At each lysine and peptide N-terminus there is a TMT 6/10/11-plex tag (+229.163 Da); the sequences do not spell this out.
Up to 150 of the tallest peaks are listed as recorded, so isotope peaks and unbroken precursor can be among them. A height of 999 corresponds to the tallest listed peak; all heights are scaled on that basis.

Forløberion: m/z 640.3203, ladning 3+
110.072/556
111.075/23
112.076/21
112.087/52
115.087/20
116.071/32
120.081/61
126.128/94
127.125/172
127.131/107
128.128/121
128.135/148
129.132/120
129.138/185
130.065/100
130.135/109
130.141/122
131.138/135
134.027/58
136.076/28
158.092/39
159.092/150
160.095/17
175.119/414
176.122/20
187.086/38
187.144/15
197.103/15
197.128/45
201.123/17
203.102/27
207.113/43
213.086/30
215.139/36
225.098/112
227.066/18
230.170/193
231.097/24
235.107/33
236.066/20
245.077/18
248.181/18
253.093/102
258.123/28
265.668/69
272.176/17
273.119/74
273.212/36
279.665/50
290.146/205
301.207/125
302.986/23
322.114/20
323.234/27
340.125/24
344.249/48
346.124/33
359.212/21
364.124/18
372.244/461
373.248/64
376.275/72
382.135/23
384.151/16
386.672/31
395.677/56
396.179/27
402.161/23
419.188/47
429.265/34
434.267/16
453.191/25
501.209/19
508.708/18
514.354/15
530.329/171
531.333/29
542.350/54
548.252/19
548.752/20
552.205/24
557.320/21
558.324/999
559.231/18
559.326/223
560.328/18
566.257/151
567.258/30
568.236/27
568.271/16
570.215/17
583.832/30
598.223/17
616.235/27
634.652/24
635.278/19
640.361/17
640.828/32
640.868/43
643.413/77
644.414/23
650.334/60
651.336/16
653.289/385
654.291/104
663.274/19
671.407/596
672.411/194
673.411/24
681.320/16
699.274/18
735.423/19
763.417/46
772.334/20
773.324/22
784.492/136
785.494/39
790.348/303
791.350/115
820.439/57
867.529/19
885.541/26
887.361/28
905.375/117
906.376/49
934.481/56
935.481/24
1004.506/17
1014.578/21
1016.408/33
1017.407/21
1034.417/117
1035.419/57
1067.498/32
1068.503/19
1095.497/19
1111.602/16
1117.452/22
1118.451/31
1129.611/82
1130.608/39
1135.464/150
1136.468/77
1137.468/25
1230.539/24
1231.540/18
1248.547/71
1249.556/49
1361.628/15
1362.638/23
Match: AAWILTEDHSFEDR - near certain
PTMs: only the fixed ones
Explained intensity: 87%
Backbone bonds with an ion: 13 of 13
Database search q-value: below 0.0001
Neutral mass: 1917.939 Da
Annotated peaks: Imm-H (110.072) | Imm-H iso1 (111.075) | Imm-R-NH3 (112.087) | Imm-F (120.081) | reporter ion (126.128) | reporter ion (127.125) | reporter ion (127.131) | reporter ion (128.128) | reporter ion (128.135) | reporter ion (129.132) | reporter ion (129.138) | reporter ion (130.135) | reporter ion (130.141) | reporter ion (131.138) | y1-NH3 (158.092) | Imm-W (159.092) | Imm-W iso1 (160.095) | y1 (175.119) | y1 iso1 (176.122) | int. LT-CO (187.144) | int. HS-CO (197.103) | int. LT-H2O (197.128) | int. TE-CO (203.102) | int. SF-CO (207.113) | int. TE-H2O (213.086) | int. LT (215.139) | int. HS (225.098) | int. ED-H2O (227.066) | intact tag (230.170) | int. TE (231.097) | int. SF (235.107) | int. ED (245.077) | int. DH (253.093) | int. AW (258.123) | y2-NH3 (273.119) | a1 (273.212) | y2 (290.146) | b1 (301.207) | int. DHS-H2O (322.114) | int. DHS (340.125) | a2 (344.249) | int. TED (346.124) | int. EDH-H2O (364.124) | b2 (372.244) | b2 iso1 (373.248) | int. EDH (382.135) | y6-H2O^2 (386.672) | y6^2 (395.677) | y6^2 iso1 (396.179) | y3-NH3 (402.161) | y3 (419.188) | y7^2 (453.191) | int. HSFE (501.209) | y8-H2O^2 (508.708) | a3 (530.329) | a3 iso1 (531.333) | y4-H2O (548.252) | b3 (558.324) | y9-H2O^2 (559.231) | b3 iso1 (559.326) | b3 iso2 (560.328) | y4 (566.257) | y4 iso1 (567.258) | y9^2 (568.236) | y4 iso2 (568.271) | precursor-NH3^3 (634.652) | y5-H2O (635.278) | a4 (643.413) | a4 iso1 (644.414) | y5 (653.289) | y5 iso1 (654.291) | b4 (671.407) | b4 iso1 (672.411) | b4 iso2 (673.411) | y11^2 (681.320) | y6-H2O (772.334) | y6-NH3 (773.324) | b5 (784.492) | b5 iso1 (785.494) | y6 (790.348) | y6 iso1 (791.350) | b6-H2O (867.529) | b6 (885.541) | y7-H2O (887.361) | y7 (905.375) | y7 iso1 (906.376) | b7 (1014.578) | y8-H2O (1016.408) | y8-H2O iso1 (1017.407) | y8 (1034.417) | y8 iso1 (1035.419) | b8-H2O (1111.602) | y9-H2O (1117.452) | y9-H2O iso1 (1118.451) | b8 (1129.611) | b8 iso1 (1130.608) | y9 (1135.464) | y9 iso1 (1136.468) | y9 iso2 (1137.468) | y10-H2O (1230.539) | y10-H2O iso1 (1231.540) | y10 (1248.547) | y10 iso1 (1249.556) | y11 (1361.628) | y11 iso1 (1362.638)

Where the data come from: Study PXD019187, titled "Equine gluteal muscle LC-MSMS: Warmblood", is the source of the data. Source organism: Equus caballus. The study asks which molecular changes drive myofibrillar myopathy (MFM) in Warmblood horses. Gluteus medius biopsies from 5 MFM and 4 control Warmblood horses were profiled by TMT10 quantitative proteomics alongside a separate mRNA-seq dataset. Sample details: strain: Warmblood; material: gluteus medius muscle; mixed groups: myofibrillar myopathy and control horses in one TMT10 set; extract: RIPA buffer protein extract, tryptic peptides. Protein cleavage by trypsin. Tandem mass spectra were obtained on Q Exactive HF.